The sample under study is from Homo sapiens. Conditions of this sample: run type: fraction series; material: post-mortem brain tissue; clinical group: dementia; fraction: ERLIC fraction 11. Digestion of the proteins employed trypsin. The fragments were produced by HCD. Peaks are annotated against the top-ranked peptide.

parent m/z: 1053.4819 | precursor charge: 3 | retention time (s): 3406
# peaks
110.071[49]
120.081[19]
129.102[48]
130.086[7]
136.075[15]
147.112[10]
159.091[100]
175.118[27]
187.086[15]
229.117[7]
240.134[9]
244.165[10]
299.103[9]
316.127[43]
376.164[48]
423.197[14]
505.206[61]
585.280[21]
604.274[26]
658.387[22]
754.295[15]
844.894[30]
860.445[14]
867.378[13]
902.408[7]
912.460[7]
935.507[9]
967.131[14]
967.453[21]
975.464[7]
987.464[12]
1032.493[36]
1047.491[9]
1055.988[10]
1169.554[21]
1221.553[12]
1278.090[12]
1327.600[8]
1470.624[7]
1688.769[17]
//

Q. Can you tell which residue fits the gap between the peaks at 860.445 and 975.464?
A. Between the peaks lies a gap of 115.019, matching aspartate (D), for which the residue mass is 115.027.

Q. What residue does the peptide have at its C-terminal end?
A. That is arginine (R).

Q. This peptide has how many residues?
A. Peptide length = 27 residues.

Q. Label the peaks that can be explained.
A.
  175.12 y1+
  658.39 y5+
  860.45 y7+
  975.46 y8+
  1032.49 y9+
  1169.55 y10+
  585.28 y10++
  1688.77 y15+
  844.89 y15++
  902.41 y16++
  987.46 y18++
  1055.99 y19++
  1278.09 y23++
  376.16 b2+
  505.21 b3+
  604.27 b4+
  229.12 int. EV
  316.13 int. WE
  423.20 int. HGID
  110.07 imm(H)
  120.08 imm(F)
  136.08 imm(Y)
  159.09 imm(W)

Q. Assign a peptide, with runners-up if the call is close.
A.
#1 (ac)-FWEVISDEHGIDPTGTYHGDSDLQLER (prob. 99%)